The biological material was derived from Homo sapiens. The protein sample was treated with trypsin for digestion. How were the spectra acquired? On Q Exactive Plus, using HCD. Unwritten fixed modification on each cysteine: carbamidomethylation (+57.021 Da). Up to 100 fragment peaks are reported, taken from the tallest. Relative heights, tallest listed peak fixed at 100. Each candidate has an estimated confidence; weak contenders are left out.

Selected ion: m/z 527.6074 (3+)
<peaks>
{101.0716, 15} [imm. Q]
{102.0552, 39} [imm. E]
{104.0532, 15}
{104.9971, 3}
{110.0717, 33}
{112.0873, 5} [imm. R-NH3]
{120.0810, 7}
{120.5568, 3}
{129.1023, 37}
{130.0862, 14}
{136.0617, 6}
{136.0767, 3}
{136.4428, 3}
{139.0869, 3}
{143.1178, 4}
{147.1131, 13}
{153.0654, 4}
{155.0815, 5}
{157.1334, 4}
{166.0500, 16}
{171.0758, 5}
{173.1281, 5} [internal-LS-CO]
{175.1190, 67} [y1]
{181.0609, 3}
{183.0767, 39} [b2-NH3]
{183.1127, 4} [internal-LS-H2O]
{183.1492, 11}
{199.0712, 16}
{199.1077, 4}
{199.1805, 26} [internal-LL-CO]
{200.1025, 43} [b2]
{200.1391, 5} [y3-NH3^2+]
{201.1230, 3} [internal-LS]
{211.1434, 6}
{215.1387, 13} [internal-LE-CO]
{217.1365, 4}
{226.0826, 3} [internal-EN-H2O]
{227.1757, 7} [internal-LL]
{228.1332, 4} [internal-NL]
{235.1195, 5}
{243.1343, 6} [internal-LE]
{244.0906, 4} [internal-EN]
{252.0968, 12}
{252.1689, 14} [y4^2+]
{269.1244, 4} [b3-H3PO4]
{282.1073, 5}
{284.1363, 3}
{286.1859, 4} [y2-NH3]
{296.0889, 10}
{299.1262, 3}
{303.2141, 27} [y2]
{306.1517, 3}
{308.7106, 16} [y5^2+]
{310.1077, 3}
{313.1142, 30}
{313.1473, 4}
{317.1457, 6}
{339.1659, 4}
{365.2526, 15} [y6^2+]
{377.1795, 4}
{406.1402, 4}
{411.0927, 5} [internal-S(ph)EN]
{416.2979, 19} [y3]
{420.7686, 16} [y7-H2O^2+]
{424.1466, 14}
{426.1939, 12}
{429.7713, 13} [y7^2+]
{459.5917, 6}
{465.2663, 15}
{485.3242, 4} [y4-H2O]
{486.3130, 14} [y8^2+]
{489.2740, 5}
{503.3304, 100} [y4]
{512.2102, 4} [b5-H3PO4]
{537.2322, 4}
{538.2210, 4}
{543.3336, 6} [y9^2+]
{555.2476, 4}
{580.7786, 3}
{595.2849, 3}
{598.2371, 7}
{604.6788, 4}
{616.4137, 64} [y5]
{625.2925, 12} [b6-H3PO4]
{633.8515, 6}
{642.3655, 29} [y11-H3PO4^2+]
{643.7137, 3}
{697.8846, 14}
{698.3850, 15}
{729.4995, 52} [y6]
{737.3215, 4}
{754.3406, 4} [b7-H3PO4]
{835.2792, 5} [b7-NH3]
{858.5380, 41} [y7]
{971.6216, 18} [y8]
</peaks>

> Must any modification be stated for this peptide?
Affirmative: phosphorylation on S3.

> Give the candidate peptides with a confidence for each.
AQS(ph)ENLELLSLKR
Confidence: almost certain, 99%
Close rivals: nothing close

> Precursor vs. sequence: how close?
Theoretical m/z 527.6063; mass error +2.1 ppm.

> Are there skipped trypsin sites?
1 in total, after K12.